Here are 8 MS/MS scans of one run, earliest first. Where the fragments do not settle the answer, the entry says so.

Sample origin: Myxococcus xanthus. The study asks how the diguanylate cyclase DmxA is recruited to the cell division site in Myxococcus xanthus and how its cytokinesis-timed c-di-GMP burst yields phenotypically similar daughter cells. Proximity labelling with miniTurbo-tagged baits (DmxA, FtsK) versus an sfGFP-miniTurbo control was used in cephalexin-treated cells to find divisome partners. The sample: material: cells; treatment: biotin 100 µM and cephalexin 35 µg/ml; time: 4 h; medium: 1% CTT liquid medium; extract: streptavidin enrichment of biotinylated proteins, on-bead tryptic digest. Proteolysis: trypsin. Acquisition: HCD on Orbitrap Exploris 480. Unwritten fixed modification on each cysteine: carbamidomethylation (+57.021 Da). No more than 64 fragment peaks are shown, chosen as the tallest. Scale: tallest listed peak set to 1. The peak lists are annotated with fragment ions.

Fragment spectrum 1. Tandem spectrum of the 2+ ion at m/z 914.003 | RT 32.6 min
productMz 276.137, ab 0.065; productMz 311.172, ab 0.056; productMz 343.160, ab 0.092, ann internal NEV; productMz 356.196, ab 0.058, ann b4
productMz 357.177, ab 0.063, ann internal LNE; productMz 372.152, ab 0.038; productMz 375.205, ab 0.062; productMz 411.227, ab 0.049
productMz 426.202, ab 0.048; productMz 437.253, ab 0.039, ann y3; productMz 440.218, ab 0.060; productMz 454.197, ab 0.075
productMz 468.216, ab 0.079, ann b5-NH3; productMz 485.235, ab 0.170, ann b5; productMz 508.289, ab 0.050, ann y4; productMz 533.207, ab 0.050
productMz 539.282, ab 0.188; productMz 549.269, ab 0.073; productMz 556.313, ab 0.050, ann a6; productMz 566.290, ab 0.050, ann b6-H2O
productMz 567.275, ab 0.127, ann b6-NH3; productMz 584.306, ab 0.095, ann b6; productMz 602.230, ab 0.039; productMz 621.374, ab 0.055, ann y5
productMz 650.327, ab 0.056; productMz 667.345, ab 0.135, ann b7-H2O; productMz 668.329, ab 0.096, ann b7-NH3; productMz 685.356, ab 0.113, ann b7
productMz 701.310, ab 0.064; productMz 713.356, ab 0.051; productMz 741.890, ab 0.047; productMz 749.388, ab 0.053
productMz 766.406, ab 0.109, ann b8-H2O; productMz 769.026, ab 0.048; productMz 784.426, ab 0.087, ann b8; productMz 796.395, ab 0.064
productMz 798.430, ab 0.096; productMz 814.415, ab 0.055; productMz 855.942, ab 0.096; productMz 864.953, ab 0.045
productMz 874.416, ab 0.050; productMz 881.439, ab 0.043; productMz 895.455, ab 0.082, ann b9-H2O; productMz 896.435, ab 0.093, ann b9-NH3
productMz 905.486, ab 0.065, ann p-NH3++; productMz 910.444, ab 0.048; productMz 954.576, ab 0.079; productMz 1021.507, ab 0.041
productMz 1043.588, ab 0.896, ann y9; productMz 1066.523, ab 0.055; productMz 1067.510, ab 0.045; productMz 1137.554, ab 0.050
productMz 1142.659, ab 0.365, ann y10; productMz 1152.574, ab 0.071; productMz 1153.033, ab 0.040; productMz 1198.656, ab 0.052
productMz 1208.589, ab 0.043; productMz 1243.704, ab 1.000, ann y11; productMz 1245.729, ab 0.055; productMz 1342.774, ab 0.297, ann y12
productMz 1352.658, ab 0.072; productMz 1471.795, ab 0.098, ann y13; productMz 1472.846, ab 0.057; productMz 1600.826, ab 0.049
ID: GALNEVTVEPPVLAYVR, probability 99%
Matched intensity: 65% | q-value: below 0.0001

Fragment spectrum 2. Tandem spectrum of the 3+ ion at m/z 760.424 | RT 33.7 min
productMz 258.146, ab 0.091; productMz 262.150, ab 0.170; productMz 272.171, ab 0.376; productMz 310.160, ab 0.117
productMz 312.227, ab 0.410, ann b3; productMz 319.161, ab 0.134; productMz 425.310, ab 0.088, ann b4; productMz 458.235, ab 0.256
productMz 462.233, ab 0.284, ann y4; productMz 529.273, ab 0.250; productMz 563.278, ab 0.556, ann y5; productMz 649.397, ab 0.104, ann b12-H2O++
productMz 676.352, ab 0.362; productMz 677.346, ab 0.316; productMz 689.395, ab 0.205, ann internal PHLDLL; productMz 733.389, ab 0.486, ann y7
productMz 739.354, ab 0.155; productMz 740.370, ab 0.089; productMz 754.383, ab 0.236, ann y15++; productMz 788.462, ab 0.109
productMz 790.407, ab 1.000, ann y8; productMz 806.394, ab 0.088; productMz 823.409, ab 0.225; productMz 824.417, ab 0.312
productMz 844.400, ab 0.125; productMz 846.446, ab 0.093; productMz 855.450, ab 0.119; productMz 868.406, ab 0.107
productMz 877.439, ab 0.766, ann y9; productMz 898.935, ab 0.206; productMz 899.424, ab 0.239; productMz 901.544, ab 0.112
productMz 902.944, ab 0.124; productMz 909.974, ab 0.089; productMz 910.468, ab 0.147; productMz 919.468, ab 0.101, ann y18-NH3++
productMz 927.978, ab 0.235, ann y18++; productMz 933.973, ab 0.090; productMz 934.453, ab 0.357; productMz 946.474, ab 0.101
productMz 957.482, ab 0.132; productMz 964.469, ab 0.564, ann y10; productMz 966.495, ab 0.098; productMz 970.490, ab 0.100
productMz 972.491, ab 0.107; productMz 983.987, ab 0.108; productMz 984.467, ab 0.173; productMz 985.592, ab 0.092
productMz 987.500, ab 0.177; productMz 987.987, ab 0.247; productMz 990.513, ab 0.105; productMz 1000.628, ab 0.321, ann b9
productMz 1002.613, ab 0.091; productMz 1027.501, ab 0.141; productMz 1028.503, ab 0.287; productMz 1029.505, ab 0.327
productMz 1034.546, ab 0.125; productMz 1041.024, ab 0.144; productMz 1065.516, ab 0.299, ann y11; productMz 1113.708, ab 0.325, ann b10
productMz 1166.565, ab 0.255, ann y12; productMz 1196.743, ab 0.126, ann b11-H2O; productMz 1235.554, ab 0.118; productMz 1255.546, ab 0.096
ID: IVVLPHLDLLTTSSGGLTSEAR, probability 99%
Matched intensity: 45% | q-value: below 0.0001
Apparently also in the isolation window: AVSAEGGSLFNSQGFFFAGEPR, charge 3, m/z 759.03; its peaks: 258.15: b3, 272.17: y2, 458.24: y4, 529.27: y5, 823.41: y7, 1027.50: y9

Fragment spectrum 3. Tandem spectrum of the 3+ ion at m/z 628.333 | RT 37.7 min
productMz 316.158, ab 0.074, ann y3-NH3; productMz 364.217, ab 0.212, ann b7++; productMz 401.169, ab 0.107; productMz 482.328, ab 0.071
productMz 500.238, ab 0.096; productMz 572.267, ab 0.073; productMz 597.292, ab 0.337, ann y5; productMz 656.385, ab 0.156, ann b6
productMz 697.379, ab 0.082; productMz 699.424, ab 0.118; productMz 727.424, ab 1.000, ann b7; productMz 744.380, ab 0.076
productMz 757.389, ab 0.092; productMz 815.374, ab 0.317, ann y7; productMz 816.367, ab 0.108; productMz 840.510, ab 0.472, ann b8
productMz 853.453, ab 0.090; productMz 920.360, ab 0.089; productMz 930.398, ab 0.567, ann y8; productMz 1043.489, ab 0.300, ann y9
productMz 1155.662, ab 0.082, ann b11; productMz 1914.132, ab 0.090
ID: RIAAPFAILDSMYTASR, probability 90%
Matched intensity: 76% | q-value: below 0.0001

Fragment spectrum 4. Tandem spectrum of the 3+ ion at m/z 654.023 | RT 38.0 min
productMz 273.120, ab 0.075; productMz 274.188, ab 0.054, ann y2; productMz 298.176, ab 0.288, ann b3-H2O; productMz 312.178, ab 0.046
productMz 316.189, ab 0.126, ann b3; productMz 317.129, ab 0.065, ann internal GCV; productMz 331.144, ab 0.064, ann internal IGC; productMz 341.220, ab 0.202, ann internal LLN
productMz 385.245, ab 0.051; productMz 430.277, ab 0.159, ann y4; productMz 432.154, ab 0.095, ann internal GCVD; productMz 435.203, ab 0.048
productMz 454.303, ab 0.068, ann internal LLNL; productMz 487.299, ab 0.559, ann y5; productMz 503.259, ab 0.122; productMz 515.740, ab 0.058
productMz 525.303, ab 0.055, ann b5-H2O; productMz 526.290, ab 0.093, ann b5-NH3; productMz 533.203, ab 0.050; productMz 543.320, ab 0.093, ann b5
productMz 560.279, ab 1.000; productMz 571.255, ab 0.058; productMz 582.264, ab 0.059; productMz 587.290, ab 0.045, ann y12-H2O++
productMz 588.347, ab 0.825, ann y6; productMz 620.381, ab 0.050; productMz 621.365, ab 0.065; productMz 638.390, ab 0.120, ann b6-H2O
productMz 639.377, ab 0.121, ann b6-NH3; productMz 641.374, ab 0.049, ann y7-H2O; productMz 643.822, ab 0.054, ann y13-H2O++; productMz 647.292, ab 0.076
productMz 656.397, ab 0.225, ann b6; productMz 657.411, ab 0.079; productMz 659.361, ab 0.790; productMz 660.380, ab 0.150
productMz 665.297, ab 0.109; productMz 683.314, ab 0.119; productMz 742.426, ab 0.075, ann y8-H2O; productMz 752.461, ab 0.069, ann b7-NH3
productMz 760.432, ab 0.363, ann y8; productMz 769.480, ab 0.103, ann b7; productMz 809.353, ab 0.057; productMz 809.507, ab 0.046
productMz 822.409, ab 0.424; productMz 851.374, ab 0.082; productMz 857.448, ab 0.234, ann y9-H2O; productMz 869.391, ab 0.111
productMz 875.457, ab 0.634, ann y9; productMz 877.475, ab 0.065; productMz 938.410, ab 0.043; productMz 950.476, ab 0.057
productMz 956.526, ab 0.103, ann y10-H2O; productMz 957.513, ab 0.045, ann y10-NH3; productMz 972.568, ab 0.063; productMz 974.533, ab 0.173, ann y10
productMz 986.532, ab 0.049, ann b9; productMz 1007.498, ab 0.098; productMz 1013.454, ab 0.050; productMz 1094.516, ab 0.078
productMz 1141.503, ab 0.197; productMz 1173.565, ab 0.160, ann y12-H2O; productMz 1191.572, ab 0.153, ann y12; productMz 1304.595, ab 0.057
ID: TTLLNLIGCVDTATGGVVR, probability 99%
Matched intensity: 55% | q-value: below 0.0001
Apparently also in the isolation window: NAHSATTWSGQYVGGAEAR, charge 3, m/z 654.97; its peaks: 503.26: y5, 560.28: y6, 582.26: b6, 683.31: b7, 822.41: y8, 869.39: b8, 950.48: y9, 1007.50: y10, 1141.50: b11

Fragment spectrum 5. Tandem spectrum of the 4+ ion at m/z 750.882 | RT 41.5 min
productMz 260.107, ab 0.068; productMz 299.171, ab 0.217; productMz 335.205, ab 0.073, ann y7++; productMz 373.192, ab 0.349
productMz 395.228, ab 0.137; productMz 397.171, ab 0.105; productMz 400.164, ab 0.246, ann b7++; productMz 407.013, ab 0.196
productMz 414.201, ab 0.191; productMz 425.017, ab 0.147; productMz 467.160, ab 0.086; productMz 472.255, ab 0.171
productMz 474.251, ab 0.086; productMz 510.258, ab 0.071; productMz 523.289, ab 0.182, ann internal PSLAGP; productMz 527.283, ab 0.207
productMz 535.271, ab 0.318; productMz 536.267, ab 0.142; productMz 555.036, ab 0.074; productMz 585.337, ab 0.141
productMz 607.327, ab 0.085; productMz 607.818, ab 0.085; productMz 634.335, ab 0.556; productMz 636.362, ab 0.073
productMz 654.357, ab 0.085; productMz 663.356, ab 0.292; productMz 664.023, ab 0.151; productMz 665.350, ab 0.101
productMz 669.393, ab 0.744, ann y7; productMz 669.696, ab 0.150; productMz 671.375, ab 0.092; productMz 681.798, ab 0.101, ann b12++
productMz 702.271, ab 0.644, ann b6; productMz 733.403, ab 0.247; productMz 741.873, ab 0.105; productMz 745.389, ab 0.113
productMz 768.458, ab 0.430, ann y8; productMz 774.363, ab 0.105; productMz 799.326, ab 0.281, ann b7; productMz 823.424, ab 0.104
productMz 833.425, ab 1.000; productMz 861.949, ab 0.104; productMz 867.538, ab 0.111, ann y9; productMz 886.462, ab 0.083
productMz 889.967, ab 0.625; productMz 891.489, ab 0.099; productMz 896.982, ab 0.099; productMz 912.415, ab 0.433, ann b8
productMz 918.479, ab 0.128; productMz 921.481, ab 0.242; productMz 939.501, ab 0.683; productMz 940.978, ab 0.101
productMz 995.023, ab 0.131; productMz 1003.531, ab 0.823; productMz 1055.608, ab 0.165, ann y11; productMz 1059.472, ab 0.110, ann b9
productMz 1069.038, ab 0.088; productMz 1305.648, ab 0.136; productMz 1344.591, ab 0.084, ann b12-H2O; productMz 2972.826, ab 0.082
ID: RDDAEDPIFSDTLELDLSTVVPSLAGPK, probability 45%; alternatively RDDAEDPLFSDTLELDLSTVVPSLAGPK, probability 45%
Leucine and isoleucine cannot be told apart here.

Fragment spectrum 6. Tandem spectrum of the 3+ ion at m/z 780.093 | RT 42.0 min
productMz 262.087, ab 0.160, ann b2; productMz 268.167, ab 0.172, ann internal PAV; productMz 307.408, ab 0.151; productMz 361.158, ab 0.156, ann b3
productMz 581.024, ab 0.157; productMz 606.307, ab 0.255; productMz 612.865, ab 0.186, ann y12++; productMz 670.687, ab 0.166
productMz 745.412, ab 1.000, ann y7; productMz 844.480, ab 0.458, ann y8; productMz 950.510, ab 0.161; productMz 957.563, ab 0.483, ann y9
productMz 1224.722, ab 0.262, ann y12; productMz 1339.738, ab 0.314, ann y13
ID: TCVIGNGVVVDPAVLVGEIDALK, probability 90%
Matched intensity: 78% | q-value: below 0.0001

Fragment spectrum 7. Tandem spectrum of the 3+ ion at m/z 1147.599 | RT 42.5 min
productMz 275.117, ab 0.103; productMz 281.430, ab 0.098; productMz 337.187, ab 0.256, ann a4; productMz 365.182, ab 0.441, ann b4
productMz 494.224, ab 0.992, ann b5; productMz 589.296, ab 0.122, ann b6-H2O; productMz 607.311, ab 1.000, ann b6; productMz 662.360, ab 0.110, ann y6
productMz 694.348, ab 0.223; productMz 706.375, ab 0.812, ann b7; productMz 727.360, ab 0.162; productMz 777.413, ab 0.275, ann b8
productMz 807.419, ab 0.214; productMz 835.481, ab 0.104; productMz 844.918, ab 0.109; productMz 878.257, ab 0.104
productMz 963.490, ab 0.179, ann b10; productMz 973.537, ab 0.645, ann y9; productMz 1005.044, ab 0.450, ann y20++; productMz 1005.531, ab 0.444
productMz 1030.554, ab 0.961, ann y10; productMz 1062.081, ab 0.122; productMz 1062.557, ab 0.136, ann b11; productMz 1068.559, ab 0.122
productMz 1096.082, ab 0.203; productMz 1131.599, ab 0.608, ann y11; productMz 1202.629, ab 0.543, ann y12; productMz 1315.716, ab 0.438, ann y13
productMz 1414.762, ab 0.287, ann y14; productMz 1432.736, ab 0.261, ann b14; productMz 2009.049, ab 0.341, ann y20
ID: [Gln->pyro-Glu]-QPGVELVAGEVEQLPEDGPVVIATGPLTSDALTR, probability 90%
Matched intensity: 82% | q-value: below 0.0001

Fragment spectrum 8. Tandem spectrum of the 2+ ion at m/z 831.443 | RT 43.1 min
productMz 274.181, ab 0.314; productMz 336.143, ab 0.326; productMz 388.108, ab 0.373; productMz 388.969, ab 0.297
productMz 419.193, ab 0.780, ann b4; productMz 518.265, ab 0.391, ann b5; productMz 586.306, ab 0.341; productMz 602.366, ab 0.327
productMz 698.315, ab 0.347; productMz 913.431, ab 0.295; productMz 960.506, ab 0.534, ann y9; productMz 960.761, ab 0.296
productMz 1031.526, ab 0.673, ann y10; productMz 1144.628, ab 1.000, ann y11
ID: DVFGVLAQDVVDSVAK, probability 90%
Matched intensity: 54% | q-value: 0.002